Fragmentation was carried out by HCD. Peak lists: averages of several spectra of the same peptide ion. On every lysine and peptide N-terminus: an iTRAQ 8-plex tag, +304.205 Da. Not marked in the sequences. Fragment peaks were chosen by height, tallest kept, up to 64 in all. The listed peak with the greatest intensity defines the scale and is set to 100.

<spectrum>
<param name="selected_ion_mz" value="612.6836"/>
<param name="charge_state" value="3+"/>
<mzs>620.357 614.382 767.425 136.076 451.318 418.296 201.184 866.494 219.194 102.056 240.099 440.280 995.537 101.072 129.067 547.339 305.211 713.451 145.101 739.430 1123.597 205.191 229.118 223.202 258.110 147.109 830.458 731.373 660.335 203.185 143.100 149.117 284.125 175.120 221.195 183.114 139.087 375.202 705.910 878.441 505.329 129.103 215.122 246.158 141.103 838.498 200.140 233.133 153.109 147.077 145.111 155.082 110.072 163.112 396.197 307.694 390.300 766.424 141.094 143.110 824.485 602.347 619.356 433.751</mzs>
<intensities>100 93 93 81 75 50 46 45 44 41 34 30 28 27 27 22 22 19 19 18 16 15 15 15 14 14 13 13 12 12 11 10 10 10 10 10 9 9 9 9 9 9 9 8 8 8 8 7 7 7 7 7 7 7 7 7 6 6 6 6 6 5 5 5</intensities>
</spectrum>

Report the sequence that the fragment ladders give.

The precursor at m/z 612.6836 with charge 3+ has a neutral mass of 1835.029 Da.

From the C-terminus, the y series, with water plus one proton (19.018) as its origin:
y1 451.318: +432.300 = K(+304.21)
y2 614.382: +163.064 = Y
y3 713.451: +99.069 = V
Remainder from the last y ion to MH+: 1122.59 = an unread stretch

b ions read from the N-terminal end; the starting point is a proton (1.007):
b1 418.296: +417.289 = L/I with the terminal +304.21
b2 505.329: +87.033 = S
b3 620.357: +115.028 = D
b4 767.425: +147.068 = F
b5 866.494: +99.069 = V
b6 995.537: +129.043 = E
b7 1123.597: +128.060 = Q
Subtract the last b ion from the whole peptide (MH+, less water): 694.43 = an unread stretch

The spectrum matches LSDFVEQVYK, whose calculated mass is 1835.029 Da. Telling L from I takes more than these masses.

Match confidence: 99%
Interpreted peaks: 451.318 is y1, 614.382 is y2, 307.694 is y2++, 713.451 is y3, 418.296 is b1, 505.329 is b2, 620.357 is b3, 767.425 is b4, 866.494 is b5, 995.537 is b6, 1123.597 is b7, 824.485 is y4-NH3, 602.347 is b3-H2O, 390.300 is a1, 739.430 is a4, 838.498 is a5, 229.118 is internal VE, 240.099 is internal EQ-H2O, 258.110 is internal EQ, 101.072 is Imm-Q, 102.056 is Imm-E, 136.076 is Imm-Y, 305.211 is intact tag